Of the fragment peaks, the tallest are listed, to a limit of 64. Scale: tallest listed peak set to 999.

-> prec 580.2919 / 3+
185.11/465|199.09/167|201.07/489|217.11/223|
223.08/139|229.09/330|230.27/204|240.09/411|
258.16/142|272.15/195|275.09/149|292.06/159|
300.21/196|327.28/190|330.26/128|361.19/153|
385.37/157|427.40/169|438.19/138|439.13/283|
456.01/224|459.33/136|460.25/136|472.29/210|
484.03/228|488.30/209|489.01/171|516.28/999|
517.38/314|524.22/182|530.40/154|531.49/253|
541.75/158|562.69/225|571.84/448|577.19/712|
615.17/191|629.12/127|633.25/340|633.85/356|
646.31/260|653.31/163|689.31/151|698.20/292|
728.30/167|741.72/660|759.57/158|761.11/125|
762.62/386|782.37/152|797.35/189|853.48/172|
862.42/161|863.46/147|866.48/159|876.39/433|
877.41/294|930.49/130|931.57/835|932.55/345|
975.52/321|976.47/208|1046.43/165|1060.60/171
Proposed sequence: EQSELADLAEHIQQK
Match confidence: secure
Lower-ranked matches: -
Modifications: none | Molecular formula: C73H119N21O28 | Calculated mass: 1737.8533 Da | Intensity explained: 32% | Protein's organism: Mus musculus | Stretches of unproven order: E1-Q2, I12-Q13, Q14-K15
Marked peaks: b2-H2O = 240.09 | b2 or y2-NH3 = 258.16 | y2 = 275.09 | y5++ or b3-H2O = 327.28 | y7++ = 427.40 | y8++ = 484.03 | y4 = 516.28 | y4 iso1 = 517.38 | y9++ = 541.75 | y10++ = 577.19 | y11++ = 633.25 | y5 = 653.31 | y12++ = 698.20 | y13++ = 741.72 | y6 = 782.37 | y7 = 853.48

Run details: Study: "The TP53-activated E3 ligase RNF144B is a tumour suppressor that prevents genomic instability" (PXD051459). The origin of the sample is Mus musculus. Conditions of this sample: material: oncogene-expressing (E1A, HRas G12V) mouse embryonic fibroblasts; genotype: control shRNA (Renilla); medium: DMEM with 10% FBS. Proteins were cut into peptides with trypsin. Spectra from Orbitrap Eclipse, fragmentation method HCD. Fragment m/z values are accurate only to about 0.5.